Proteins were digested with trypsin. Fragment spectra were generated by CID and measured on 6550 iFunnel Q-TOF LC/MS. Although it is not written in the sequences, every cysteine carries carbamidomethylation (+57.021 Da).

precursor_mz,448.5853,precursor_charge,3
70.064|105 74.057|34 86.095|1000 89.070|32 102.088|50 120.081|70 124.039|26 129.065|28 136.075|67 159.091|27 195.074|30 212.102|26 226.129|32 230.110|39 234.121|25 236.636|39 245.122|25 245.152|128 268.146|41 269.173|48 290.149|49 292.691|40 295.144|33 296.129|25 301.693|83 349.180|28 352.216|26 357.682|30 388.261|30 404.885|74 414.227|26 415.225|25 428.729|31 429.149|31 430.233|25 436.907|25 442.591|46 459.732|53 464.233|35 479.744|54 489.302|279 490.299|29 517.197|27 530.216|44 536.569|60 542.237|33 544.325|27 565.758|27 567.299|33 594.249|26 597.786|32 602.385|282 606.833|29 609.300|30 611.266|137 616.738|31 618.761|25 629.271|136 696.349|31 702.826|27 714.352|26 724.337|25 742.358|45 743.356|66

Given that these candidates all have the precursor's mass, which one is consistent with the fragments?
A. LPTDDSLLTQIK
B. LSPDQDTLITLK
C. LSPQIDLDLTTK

Select A (LPTDDSLLTQIK).

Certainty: almost certain, 98%
Ions assigned:
70.064	imm P
86.095	imm L/I
212.102	internal TQ-H2O
230.110	internal TQ
236.636	y4-NH3++
245.152	y4++
292.691	y5-H2O++
301.693	y5++
388.261	y3
489.302	y4
542.237	b5
567.299	y10++
602.385	y5
606.833	y11-H2O++
611.266	b6-H2O
629.271	b6
724.337	b7-H2O
742.358	b7